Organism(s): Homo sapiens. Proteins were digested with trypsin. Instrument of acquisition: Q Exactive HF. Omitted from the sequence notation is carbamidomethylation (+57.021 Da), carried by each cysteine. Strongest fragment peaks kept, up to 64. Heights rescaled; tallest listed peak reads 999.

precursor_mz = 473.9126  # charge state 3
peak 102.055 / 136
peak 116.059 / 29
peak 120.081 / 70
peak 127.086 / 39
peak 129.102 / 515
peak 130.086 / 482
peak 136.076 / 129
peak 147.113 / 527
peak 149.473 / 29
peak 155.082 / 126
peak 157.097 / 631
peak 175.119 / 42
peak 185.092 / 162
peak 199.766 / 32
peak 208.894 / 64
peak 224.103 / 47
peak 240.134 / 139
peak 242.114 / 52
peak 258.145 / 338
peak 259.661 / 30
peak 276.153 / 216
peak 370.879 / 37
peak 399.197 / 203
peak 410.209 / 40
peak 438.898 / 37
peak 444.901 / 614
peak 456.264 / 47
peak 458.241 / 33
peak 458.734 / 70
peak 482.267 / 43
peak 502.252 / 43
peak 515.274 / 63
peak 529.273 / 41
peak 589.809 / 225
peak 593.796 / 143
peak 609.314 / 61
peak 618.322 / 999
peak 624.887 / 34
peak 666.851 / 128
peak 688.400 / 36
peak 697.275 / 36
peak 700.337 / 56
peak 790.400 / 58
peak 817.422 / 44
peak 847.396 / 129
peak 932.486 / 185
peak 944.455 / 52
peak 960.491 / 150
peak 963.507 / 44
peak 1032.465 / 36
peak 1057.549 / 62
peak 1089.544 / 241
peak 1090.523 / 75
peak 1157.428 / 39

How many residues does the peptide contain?
Residues: 13.

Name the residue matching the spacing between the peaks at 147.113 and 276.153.
A residue mass of 129.043, that of glutamate (E), matches the observed gap of 129.040.

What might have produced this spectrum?
1. SPGSQGVRDFIEK (very strong, 99%)

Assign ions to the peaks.
y1+ +K at 147.113 | y2+ +E at 276.153 | y8++ at 482.267 | y10++ +SQ at 589.809 | y11++ +G at 618.322 | y12++ +P at 666.851 | y12+++ at 444.901 | b2+ +SP at 185.092 | b3+ +G at 242.114 | y1-H2O+ at 129.102 | y1-NH3+ at 130.086 | y2-H2O+ at 258.145 | y6-NH3+ at 790.400 | y11-H2O++ at 609.314 | b3-H2O+ at 224.103 | a2+ at 157.097 | internal-PG-CO at 127.086 | internal-PG at 155.082 | imm(E) at 102.055 | imm(F) at 120.081